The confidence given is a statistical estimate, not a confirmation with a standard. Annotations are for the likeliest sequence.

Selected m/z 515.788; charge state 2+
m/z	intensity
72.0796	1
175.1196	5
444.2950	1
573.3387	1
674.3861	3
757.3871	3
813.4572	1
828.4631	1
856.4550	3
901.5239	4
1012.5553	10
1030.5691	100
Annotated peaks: 175.12 y1 +R, 444.30 y4 +AVV, 573.34 y5 +E, 901.52 y8 +ATR, 757.39 b7, 856.46 b8 +V, 813.46 y7-NH3, 828.46 a8, 1030.57 p, 72.08 imm. V
Best hit: EATREAVVR
ID confidence: 90%
Alternatives: none
Elemental formula: C42H75N15O15; Theoretical neutral mass: 1029.5567 Da; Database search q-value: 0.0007; Protein match: Copine-1 (CPNE1, Q99829); Residues: 429-437; Protein's organism: Homo sapiens; Neutral mass: 1029.561 Da

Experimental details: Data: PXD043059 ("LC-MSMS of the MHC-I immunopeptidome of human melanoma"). Biological source: Homo sapiens. Experimental condition: extract: MHC class I immunoprecipitated peptides. These peptides were analyzed without prior protease digestion. Instrument | orbitrap.